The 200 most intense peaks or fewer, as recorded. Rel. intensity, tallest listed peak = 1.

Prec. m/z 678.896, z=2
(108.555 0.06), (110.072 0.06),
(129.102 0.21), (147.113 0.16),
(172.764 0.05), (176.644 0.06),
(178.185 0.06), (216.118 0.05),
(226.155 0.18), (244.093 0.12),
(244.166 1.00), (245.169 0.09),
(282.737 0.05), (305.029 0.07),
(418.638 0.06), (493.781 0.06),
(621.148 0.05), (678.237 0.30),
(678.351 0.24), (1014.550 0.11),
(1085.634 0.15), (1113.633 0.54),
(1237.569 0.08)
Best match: SGTRKEELLVPK
Confidence: fairly high, 90%
PTMs: none; Molecular formula: C59H105N17O19; Intensity explained: 64%; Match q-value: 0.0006; Precursor neutral mass: 1355.777 Da; Order not shown by the fragments: S1-L9
Fragment assignments:
129.102	y1-H2O
147.113	y1
226.155	y2-H2O
244.166	y2
245.169	y2 13C
1014.550	b9
1085.634	a10
1113.633	b10

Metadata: Material from Bacillus subtilis subsp. subtilis str. 168 was analysed. Recorded for this sample: strain: 168. The protease used was trypsin. Note that the instrument was Q Exactive.